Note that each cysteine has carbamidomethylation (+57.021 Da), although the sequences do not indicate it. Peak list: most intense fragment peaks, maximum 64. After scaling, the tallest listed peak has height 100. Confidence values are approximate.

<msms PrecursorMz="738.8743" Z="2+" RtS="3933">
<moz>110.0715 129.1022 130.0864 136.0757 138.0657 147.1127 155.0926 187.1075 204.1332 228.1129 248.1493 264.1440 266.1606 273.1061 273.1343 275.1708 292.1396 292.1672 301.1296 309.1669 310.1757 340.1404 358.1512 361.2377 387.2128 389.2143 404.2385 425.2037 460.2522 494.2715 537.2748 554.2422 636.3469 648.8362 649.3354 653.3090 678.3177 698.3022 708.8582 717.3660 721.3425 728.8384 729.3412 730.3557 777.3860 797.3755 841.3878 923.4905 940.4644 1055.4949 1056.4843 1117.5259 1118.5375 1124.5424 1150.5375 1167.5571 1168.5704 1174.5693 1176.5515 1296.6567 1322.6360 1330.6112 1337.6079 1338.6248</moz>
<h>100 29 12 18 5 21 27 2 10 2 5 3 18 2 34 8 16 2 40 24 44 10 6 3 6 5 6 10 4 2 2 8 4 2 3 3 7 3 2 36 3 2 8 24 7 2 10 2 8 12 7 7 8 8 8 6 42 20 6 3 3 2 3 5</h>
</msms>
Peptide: (+43.01)-HKLDVTSVEDYK (secure)
Elemental formula: C64H101N17O23; Protein: T-complex protein 1 subunit epsilon (CCT5, P48643); Position in protein: 264-275; Observed mass: 1475.734 Da; Residues the ladder does not order: T6-S7
Matched peaks:
ion	m/z
y1	147.11
y2	310.18
y3	425.20
y4	554.24
y5	653.31
y7	841.39
y8	940.46
y9	1055.49
y10	1168.57
y11	1296.66
y11(2+)	648.84
b2	309.17
b4	537.27
b5	636.35
b8	923.49
b10	1167.56
b11	1330.61
y1-H2O	129.10
y1-NH3	130.09
y2-H2O	292.17
b2-NH3	292.14
b3-H2O	404.24
b10-NH3	1150.54
precursor-NH3(2+)	730.36
int. SV	187.11
immonium H	110.07
immonium Y	136.08
y11(2+) M+1	649.34

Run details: Source organism: Homo sapiens. Proteins were subjected to digestion with trypsin. Fragmentation was carried out by HCD.